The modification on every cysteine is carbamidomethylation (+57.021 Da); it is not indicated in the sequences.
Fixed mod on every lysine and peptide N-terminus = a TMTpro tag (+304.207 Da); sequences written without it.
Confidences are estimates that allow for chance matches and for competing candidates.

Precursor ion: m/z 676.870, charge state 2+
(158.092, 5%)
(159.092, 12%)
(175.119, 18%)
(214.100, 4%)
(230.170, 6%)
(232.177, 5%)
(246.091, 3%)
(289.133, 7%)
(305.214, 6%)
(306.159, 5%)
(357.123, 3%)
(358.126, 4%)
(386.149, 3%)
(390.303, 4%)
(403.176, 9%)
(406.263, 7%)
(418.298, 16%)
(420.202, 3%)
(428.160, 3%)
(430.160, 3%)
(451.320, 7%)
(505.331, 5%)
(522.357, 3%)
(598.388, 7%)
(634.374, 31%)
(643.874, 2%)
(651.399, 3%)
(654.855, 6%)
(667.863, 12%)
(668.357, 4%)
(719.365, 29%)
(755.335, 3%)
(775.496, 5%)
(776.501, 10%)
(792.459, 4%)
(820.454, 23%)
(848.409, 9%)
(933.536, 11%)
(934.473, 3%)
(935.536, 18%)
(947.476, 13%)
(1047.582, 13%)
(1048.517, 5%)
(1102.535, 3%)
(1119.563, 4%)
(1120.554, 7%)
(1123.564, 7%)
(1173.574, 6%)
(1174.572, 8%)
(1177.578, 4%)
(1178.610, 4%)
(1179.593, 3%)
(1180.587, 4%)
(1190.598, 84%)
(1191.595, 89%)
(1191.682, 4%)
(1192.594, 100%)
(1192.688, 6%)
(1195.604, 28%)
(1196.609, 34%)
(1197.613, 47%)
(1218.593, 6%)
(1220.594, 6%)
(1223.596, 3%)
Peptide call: TVEWLNMR
Assignment confidence: confident, 99%
PTMs: only the fixed ones
Chemical formula: C54[13C]7H98N14[15N]2O16S
Monoisotopic mass: 1351.7243 Da
Intensity explained: 28%
Bonds covered: 7 of 7
Measured neutral mass: 1351.725 Da
Ion assignments: y1 175.119, y2 306.159, y3 420.202, y5 719.365, y6 848.409, y7 947.476, b1 406.263, b2 505.331, b3 634.374, b4 820.454, b5 933.536, b6 1047.582, b7 1178.610, y1-NH3 158.092, y2-NH3 289.133, y3-NH3 403.176, a4 792.459, parent-H2O++ 667.863, parent-NH3++ 668.357, W immonium 159.092, cleaved tag 305.214

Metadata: The sample was prepared from Mus musculus. Recorded for this sample: extract: streptavidin-enriched biotinylated proteins; fraction: fraction 9. Protein cleavage by trypsin. The technique used to fragment the peptides was HCD.